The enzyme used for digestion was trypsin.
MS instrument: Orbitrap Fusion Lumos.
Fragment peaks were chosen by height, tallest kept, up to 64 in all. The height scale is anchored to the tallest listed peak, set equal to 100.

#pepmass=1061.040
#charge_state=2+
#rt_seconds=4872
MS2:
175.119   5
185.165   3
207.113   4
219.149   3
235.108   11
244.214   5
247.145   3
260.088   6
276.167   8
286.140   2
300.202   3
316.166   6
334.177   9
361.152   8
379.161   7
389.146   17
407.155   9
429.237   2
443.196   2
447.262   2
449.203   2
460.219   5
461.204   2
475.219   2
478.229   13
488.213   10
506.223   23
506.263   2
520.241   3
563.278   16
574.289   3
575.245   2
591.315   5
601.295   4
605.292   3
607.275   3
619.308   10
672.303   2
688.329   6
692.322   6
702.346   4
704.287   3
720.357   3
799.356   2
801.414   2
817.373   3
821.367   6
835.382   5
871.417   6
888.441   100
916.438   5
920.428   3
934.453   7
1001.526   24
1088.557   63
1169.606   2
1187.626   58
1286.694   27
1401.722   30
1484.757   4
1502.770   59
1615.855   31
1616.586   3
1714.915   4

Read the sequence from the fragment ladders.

Precursor record: m/z 1061.040 | charge 2+ | neutral mass 2120.065 Da.

y ions, from the C-terminus, starting at water plus a proton (19.018):
y1 175.119: +156.101 = R
y2 276.167: +101.048 = T
y 563.278: +287.111 = maybe T + W; order not shown
y 692.322: +129.044 = E
y 888.441: +196.119 = maybe P + V; order not shown
y 1001.526: +113.085 = L/I
y 1088.557: +87.031 = S
y 1187.626: +99.069 = V
y 1286.694: +99.068 = V
y 1401.722: +115.028 = D
y 1502.770: +101.048 = T
y 1615.855: +113.085 = L/I
y 1714.915: +99.060 = V
Last y ion to whole peptide (MH+): 406.16 = residues not identified by this step

Here is the b series, read from the N-terminus and starting from a proton (1.007):
b 260.088: +259.081 = maybe C(+57.02) + V, or M + Q; order not shown
b 407.155: +147.067 = F
b 506.223: +99.068 = V
b 619.308: +113.085 = L/I
b 720.357: +101.049 = T
b 835.382: +115.025 = D
b 934.453: +99.071 = V

Combined: (259.081 Da)FVLTDVVSL(196.119 Da)E(287.111 Da)TR. These steps give only the mass of each gap. L is written for L/I.

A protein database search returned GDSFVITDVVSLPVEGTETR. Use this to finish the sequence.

GDS weighs 259.080, for the gap of 259.081.
PV weighs 196.121, for the gap of 196.119.
GTE weighs 287.112, for the gap of 287.111.
The peptide's calculated mass is 2120.064 Da.

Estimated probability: 0.99
Fragment assignments:
| m/z | ion |
|---|---|
| 888.441 | y_8 |
| 1088.557 | y_10 |
| 1502.770 | y_14 |
| 1187.626 | y_11 |
| 1615.855 | y_15 |
| 1401.722 | y_13 |
| 1286.694 | y_12 |
| 1001.526 | y_9 |
| 506.223 | b_5 |
| 389.146 | b_4-H2O |
| 563.278 | y_5 |
| 478.229 | a_5 |
| 235.108 | internal SF |
| 619.308 | b_6 |
| 488.213 | b_5-H2O |
| 334.177 | internal SFV |
| 407.155 | b_4 |
| 276.167 | y_2 |
| 934.453 | b_9 |
| 379.161 | a_4 |
| 692.322 | y_6 |
| 316.166 | internal SFV-H2O |
| 260.088 | b_3 |
| 871.417 | y_8-NH3 |
| 916.438 | b_9-H2O |
| 591.315 | a_6 |
| 835.382 | b_8 |
| 175.119 | y_1 |
| 207.113 | internal SF-CO |
| 1484.757 | y_14-H2O |
| 601.295 | b_6-H2O |
| 1714.915 | y_16 |
| 702.346 | b_7-H2O |
| 247.145 | internal FV |
| 720.357 | b_7 |
| 817.373 | b_8-H2O |
| 219.149 | internal FV-CO |
| 447.262 | internal SFVI |
| 286.140 | internal VEG |
| 449.203 | internal DSFV |
| 429.237 | internal VITD |
| 1169.606 | y_11-H2O |